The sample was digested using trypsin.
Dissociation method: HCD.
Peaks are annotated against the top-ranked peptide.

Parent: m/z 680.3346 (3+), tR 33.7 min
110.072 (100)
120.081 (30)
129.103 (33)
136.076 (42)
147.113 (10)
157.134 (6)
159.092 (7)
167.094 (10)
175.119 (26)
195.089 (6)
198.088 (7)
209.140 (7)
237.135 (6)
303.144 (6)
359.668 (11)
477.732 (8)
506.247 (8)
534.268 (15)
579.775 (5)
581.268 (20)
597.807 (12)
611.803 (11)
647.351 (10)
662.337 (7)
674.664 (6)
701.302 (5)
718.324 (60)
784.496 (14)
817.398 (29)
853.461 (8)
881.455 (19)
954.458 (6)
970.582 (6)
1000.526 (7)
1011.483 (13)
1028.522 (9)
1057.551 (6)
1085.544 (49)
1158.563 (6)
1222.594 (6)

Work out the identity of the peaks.
110.072 imm H, 120.081 imm F, 136.076 imm Y, 167.094 int(GH-CO), 175.119 y1+, 195.089 int(GH), 209.140 int(HV-CO), 237.135 int(HV), 303.144 b2-NH3+, 359.668 y5++, 477.732 y7++, 506.247 y8++, 534.268 b4+, 579.775 y9++, 581.268 y4+, 611.803 b10++, 647.351 b5+, 674.664 precursor-NH3+++, 701.302 y5-NH3+, 718.324 y5+, 817.398 y6+, 853.461 a7+, 881.455 b7+, 954.458 y7+, 1000.526 a8+, 1011.483 y8+, 1028.522 b8+, 1057.551 a9+, 1085.544 b9+, 1158.563 y9+, 1222.594 b10+

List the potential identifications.
YRVDIAYFGHVHNYER, probability 0.99

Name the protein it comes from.
Purple acid phosphatase (LOC123093783, A0A3B6IWZ3), residues 495 to 510; number of other genes with the same peptide: 1.

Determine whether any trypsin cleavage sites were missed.
Yes, 1; the enzyme did not cut after R2.

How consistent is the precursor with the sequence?
Theoretical m/z 680.3343; mass error +0.5 ppm.